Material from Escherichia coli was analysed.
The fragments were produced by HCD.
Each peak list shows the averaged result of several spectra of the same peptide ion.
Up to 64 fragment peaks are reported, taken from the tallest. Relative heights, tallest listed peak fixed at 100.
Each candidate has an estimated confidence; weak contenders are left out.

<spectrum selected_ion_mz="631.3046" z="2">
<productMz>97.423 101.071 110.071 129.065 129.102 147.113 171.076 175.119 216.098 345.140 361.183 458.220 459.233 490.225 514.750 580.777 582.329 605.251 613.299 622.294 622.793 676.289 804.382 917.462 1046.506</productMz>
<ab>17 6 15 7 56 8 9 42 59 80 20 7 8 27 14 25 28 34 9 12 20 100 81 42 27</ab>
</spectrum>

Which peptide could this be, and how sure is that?
TNELKADEE[+57.0215]R, probability 85%; or TNELKADE[+57.0215]ER, probability 10%

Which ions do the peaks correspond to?
676.289 y5
804.382 y6
345.140 b3
216.098 b2
175.119 y1
917.462 y7
605.251 y4
490.225 y3
1046.506 y8
580.777 y9++
361.183 y2
622.793 prec-NH3++
514.750 y8-H2O++
622.294 prec-H2O++
459.233 y7++
458.220 b4